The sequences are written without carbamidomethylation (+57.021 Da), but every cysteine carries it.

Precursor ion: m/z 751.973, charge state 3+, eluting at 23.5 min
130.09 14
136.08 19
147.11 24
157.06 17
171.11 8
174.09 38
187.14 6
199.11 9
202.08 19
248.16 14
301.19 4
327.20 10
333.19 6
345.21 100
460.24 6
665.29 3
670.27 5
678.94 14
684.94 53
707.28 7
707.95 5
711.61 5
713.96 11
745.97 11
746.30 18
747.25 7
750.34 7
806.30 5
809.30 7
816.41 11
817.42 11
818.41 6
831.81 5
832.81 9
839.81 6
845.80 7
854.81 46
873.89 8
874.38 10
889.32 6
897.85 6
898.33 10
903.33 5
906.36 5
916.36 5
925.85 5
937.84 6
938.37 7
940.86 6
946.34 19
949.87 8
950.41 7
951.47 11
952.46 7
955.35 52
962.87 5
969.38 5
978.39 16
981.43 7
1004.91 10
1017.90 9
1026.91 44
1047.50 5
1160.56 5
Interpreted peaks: [(147.11, "y1+ +K"), (248.16, "y2+ +T"), (345.21, "y3+ +P"), (460.24, "y4+ +D"), (906.36, "y15++"), (949.87, "y16++ +S"), (978.39, "y17++ +G"), (1026.91, "y18++ +P"), (684.94, "y18+++"), (713.96, "y19+++ +S"), (202.08, "b2+ +NS"), (130.09, "y1-NH3+"), (327.20, "y3-H2O+"), (1047.50, "y10-NH3+"), (897.85, "y15-NH3++"), (969.38, "y17-H2O++"), (1017.90, "y18-H2O++"), (174.09, "a2+"), (745.97, "p-H2O+++"), (746.30, "p-NH3+++"), (171.11, "internal-PT-CO"), (199.11, "internal-PT")]
Potential peptides:
1) NSPGSFICECSSESTLDPTK and a potassium ion in place of a proton (+37.956 Da), position not fixed by the fragments (tentative, 40%)
2) something else (tentative, 60%)
Observed mass: 2252.897 Da

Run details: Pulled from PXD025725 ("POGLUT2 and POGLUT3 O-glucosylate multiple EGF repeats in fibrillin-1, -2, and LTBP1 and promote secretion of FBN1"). The sample is from Homo sapiens. Sample details: strain: primary dermal fibroblasts; material: FBN1 immunoprecipitated from conditioned medium; protein: endogenous full-length FBN1. Digestion protease: trypsin. The measurements used Q Exactive as the mass spectrometer and HCD for fragmentation.